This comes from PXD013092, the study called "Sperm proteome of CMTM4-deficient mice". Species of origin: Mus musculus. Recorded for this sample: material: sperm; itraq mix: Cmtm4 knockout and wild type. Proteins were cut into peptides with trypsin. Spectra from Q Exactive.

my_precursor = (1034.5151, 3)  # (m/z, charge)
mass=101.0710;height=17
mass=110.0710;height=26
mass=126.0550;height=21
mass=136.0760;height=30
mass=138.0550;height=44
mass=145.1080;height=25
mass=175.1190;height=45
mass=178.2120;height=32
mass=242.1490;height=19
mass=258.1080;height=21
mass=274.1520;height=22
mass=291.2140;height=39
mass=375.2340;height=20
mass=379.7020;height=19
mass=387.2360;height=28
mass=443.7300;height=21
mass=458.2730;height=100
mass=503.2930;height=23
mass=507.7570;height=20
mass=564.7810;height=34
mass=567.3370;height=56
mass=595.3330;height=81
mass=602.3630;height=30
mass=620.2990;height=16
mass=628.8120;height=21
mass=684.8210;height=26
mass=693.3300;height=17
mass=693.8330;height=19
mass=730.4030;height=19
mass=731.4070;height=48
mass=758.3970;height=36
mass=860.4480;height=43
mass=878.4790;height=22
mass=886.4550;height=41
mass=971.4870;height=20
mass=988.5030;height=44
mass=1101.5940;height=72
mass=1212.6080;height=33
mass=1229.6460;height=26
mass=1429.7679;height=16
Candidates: {"(itraq4)-ELAHYQQNQEADTSLQLQEEVQSLR": 0.99}
Chemical formula: C128[13C]3H209N38[15N]O48
Monoisotopic mass: 3100.5183 Da
Precursor error: +1.7 ppm
Intensity explained: 85%
Cleavages seen: 20 of 24
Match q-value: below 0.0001
From protein: Unconventional myosin-Vb (Myo5b, P21271)
Protein positions: 966-990
Taxon: Mus musculus
Annotated peaks:
imm(Q): 101.07
imm(H): 110.07
imm(Y): 136.08
whole tag: 145.11
y1: 175.12
int(LQ): 242.15
int(QE): 258.11
b1: 274.15
y3: 375.23
b5²⁺: 379.70
b2: 387.24
b6²⁺: 443.73
b3: 458.27
y4: 503.29
b7²⁺: 507.76
b8²⁺: 564.78
a4: 567.34
b4: 595.33
y5: 602.36
b9-NH3²⁺: 620.30
b9²⁺: 628.81
b10-NH3²⁺: 684.82
b10²⁺: 693.33
b10²⁺ 13C: 693.83
a5: 730.40
y6: 731.41
b5: 758.40
y7: 860.45
b6: 886.46
y8-NH3: 971.49
y8: 988.50
y9: 1101.59
y10: 1229.65
y12: 1429.77